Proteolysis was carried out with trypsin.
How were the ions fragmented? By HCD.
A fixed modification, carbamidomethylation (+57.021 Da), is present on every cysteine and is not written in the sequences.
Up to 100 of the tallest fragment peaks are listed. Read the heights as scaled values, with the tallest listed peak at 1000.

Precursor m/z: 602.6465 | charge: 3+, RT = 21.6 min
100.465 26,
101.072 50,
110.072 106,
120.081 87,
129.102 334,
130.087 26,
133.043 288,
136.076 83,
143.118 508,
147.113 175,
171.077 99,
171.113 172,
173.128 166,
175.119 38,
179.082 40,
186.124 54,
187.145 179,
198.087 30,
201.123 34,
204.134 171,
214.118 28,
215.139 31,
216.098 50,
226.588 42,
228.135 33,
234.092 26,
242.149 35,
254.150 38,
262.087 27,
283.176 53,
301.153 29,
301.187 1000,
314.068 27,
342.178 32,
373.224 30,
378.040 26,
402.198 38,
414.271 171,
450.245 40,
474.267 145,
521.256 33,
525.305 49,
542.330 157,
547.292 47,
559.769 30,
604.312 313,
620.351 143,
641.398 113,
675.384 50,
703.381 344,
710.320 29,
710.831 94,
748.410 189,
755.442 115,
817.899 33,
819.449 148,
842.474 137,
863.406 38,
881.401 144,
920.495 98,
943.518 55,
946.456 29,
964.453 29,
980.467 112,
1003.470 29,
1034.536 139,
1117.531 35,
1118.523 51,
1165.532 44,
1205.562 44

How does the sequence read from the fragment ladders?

For the precursor at m/z 602.6465 in charge state 3+, the neutral mass is 1804.918 Da.

From a start of water plus a proton (19.018), the y ions read from the C-terminal end:
y1 147.113: +128.095 = K
y2 204.134: +57.021 = G
y3 301.187: +97.053 = P
y4 414.271: +113.084 = L/I
y5 542.330: +128.059 = Q
y6 641.398: +99.068 = V
y7 755.442: +114.044 = N
y8 842.474: +87.032 = S
y9 943.518: +101.044 = T
MH+ exceeds the last y ion by 862.41, corresponding to an unresolved gap

b ions in order from the N-terminus, measured from a proton (1.007):
b ion 373.224: +372.217 = an unresolved gap
b ion 547.292: +174.068 = possibly S + S
b ion 604.312: +57.020 = G
b ion 703.381: +99.069 = V
b ion 863.406: +160.025 = C(+57.02)
b ion 964.453: +101.047 = T
b ion 1165.532: +201.079 = possibly N + S

These singly charged ions give only part of the sequence: [372.217 Da][174.068 Da]GVCTSNVQLPGK. Leu and Ile weigh the same, so both are written L.

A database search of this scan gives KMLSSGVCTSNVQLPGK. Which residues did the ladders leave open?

Gap 372.217 -> KML (372.220)
Gap 174.068 -> SS (174.064)
Peptide mass: 1804.918 Da (calculated).

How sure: 0.99
Ion assignments: 101.07 imm Q; 129.10 y(1)-H2O; 130.09 y(1)-NH3; 133.04 imm C(cam); 147.11 y(1); 173.13 internal LS-CO; 186.12 y(2)-H2O; 201.12 internal LS; 204.13 y(2); 214.12 internal NV; 228.14 internal VQ; 234.09 internal CT-CO; 242.15 internal QL; 262.09 internal CT; 283.18 y(3)-H2O; 301.19 y(3); 342.18 internal NVQ; 373.22 b(3); 402.20 internal TSNV; 414.27 y(4); 525.31 y(5)-NH3; 542.33 y(5); 547.29 b(5); 604.31 b(6); 641.40 y(6); 675.38 a(7); 703.38 b(7); 755.44 y(7); 842.47 y(8); 863.41 b(8); 943.52 y(9); 946.46 b(9)-H2O; 964.45 b(9); 1165.53 b(11)